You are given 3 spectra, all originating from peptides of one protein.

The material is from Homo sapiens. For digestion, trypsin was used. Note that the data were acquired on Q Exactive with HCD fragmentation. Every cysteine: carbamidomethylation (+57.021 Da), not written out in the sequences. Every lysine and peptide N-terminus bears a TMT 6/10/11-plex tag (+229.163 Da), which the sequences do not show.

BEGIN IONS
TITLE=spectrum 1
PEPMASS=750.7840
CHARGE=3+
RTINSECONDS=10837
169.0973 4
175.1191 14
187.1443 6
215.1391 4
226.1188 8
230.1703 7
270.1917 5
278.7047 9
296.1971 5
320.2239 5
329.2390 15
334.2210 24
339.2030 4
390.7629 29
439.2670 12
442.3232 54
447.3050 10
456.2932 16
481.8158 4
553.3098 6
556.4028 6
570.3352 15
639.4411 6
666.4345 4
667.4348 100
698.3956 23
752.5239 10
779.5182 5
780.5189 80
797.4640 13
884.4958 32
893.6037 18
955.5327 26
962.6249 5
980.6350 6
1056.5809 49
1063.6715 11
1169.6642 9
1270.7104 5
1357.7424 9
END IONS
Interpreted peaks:
mz,ion
175.1191,y1
456.2932,y4
570.3352,y5
698.3956,y6
797.4640,y7
884.4958,y8
955.5327,y9
1056.5809,y10
1169.6642,y11
1270.7104,y12
1357.7424,y13
329.2390,b1
442.3232,b2
667.4348,b4
780.5189,b5
893.6037,b6
980.6350,b7
270.1917,y2-H2O
439.2670,y4-NH3
553.3098,y5-NH3
962.6249,b7-H2O
1063.6715,b8-H2O
639.4411,a4
752.5239,a5
169.0973,int. PA
187.1443,int. TI-CO
215.1391,int. TI
226.1188,int. PQ
339.2030,int. LPQ
230.1703,whole tag
Likeliest peptide: VLPQLISTITASVQNPALR 0.99

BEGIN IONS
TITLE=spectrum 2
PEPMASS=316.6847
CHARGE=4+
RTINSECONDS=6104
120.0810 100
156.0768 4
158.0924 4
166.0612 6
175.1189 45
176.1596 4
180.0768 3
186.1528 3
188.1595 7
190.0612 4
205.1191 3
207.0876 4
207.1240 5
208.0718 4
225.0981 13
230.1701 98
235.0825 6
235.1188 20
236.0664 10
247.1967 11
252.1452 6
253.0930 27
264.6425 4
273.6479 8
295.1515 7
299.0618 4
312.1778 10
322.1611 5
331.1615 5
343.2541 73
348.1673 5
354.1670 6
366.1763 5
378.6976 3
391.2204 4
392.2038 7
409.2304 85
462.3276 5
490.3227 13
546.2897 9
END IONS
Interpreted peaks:
mz,ion
175.1189,y1
312.1778,y2
409.2304,y3
205.1191,y3++
546.2897,y4
273.6479,y4++
331.1615,y5++
343.2541,b1
490.3227,b2
158.0924,y1-NH3
295.1515,y2-NH3
391.2204,y3-H2O
392.2038,y3-NH3
378.6976,y6-H2O++
462.3276,a2
207.1240,int. HP-CO
225.0981,int. DH-CO
235.1188,int. HP
253.0930,int. DH
366.1763,int. LDH
120.0810,immonium F
230.1701,whole tag
Likeliest peptide: LFLDHPHR 0.99

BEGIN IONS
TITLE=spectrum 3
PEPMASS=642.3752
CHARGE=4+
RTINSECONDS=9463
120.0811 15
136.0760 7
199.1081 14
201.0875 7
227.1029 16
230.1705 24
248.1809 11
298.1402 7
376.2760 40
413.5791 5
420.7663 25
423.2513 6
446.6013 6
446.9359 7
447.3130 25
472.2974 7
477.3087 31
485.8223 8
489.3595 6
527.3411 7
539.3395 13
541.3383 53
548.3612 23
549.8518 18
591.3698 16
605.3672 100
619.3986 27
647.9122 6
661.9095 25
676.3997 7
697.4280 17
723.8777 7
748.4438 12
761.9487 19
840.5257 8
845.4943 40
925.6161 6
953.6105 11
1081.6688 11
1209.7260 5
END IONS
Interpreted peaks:
mz,ion
376.2760,y1
447.3130,y2
548.3612,y3
619.3986,y4
748.4438,y5
845.4943,y6
423.2513,y6++
840.5257,b6
420.7663,b6++
953.6105,b7
477.3087,b7++
1081.6688,b8
541.3383,b8++
1209.7260,b9
605.3672,b9++
661.9095,b10++
697.4280,b11++
761.9487,b12++
925.6161,a7
199.1081,int. PE-CO
201.0875,int. AE
227.1029,int. PE
298.1402,int. PEA
230.1705,whole tag
Likeliest peptide: RALQAAIQQLAEAQPEATAK 0.99

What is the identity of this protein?
Stalled ribosome sensor GCN1 (GCN1, Q92616).